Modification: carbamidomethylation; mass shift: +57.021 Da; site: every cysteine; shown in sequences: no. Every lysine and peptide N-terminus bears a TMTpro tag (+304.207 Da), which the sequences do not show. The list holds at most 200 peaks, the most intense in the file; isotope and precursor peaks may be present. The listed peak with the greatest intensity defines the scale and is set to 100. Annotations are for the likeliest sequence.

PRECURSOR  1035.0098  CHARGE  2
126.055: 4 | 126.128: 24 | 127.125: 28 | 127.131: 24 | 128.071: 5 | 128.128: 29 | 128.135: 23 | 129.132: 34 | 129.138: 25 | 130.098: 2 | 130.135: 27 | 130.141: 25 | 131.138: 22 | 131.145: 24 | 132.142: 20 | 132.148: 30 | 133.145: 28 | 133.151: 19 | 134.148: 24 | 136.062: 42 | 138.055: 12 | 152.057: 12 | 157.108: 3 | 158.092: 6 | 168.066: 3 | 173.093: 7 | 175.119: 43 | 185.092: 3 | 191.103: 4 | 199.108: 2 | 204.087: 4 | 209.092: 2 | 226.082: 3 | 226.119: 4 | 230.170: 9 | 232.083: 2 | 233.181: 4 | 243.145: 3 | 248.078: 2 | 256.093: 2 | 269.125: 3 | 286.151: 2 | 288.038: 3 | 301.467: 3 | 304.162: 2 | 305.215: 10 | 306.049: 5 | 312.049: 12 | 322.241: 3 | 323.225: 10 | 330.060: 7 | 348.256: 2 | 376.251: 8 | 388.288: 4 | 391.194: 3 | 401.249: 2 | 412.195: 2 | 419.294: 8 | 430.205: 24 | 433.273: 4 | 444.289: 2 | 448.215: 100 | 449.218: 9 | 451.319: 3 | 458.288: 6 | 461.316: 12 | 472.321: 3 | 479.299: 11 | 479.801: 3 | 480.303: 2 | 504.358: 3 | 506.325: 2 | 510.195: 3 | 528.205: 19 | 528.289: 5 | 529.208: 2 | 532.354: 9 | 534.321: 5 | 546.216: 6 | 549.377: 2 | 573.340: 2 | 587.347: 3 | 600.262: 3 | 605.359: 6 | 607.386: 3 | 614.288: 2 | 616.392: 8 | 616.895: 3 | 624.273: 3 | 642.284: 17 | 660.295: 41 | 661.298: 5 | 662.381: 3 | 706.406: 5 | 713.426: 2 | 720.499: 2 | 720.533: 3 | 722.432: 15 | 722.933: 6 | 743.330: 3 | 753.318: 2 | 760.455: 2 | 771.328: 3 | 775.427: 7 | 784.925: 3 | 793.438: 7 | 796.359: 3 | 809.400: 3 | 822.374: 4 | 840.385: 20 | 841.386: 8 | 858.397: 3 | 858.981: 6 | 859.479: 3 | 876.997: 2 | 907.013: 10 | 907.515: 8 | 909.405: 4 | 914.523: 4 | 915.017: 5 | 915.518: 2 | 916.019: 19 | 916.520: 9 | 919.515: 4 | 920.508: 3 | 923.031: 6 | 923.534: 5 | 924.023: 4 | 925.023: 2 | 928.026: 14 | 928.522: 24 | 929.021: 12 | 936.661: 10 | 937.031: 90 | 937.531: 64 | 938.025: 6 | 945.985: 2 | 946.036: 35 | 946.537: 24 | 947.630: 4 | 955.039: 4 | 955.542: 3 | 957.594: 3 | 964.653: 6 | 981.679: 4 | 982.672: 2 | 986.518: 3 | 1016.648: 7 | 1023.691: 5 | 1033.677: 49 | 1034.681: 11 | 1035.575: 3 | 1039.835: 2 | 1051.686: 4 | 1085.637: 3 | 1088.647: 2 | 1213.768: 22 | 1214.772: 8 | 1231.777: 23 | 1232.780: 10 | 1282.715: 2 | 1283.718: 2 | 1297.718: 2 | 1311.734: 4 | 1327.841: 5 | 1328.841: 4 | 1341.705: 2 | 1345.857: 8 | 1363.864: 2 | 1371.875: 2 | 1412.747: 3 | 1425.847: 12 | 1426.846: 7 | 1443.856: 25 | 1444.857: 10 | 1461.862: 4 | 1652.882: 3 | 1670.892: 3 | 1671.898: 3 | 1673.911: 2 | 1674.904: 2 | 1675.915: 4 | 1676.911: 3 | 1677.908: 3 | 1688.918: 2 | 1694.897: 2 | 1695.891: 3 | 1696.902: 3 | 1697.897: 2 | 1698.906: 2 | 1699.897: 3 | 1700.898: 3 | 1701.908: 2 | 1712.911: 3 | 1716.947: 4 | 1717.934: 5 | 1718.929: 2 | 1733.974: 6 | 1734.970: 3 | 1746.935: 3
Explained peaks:
126.128: reporter ion
127.125: reporter ion
127.131: reporter ion
128.128: reporter ion
128.135: reporter ion
129.132: reporter ion
129.138: reporter ion
130.135: reporter ion
130.141: reporter ion
131.138: reporter ion
131.145: reporter ion
132.142: reporter ion
132.148: reporter ion
133.145: reporter ion
133.151: reporter ion
134.148: reporter ion
157.108: y1-H2O
158.092: y1-NH3
175.119: y1
286.151: y2-H2O
304.162: y2
305.215: whole tag
391.194: y3
430.205: y4-H2O
448.215: y4
449.218: y4 isotope
461.316: b1
504.358: a2
532.354: b2
546.216: y5-NH3
642.284: y6-H2O
660.295: y6
661.298: y6 isotope
743.330: y7-H3PO4
840.385: y8-H3PO4
841.386: y8-H3PO4 isotope
936.661: a3
947.630: b3-NH3
964.653: b3
1311.734: b6-H3PO4
Shortlist: {"RAKS[Phospho]PT[Phospho]PDGSER": 0.70, "RAKS[Phospho]PTPDGS[Phospho]ER": 0.15, "RAKSPT[Phospho]PDGS[Phospho]ER": 0.10}

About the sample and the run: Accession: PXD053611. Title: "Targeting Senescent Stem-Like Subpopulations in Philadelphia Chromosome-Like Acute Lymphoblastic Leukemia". Organism of origin: Mus musculus. Recorded for this sample: run type: fraction series; material: leukemia cells from xenograft; health: CRLF2-rearranged Ph-like B-cell acute lymphoblastic leukemia; treatment: ruxolitinib in vivo; extract: TiO2 phosphopeptide enrichment; mixed channels: ruxolitinib 0, 3, 7, 28, 56 days in two xenograft models; fraction: 10. Protease: trypsin. The spectra come from Q Exactive HF, and fragmentation was by HCD.